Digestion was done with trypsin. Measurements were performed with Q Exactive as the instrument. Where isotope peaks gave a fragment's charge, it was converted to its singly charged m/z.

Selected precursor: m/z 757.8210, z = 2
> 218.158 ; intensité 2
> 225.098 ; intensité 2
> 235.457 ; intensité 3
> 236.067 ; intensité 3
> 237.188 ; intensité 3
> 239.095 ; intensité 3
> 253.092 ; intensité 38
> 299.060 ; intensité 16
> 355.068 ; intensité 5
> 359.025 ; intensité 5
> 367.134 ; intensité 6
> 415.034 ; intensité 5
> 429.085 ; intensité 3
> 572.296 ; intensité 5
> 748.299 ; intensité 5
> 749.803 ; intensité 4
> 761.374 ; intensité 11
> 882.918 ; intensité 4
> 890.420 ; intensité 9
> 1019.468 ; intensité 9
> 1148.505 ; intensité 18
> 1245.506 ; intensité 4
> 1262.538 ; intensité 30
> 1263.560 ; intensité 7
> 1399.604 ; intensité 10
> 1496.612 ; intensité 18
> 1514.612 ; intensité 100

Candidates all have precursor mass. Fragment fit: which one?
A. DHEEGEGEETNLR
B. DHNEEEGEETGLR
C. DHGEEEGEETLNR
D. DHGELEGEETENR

Which one? B, DHNEEEGEETGLR. Matched b and y ions: 4 for A, 8 for B, 4 for C and 3 for D.

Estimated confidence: very high, 99%
Fragment ions: 225.098 a2, 253.092 b2, 367.134 b3, 761.374 y7, 890.420 y8, 1019.468 y9, 1148.505 y10, 1245.506 y11-NH3, 1262.538 y11, 1399.604 y12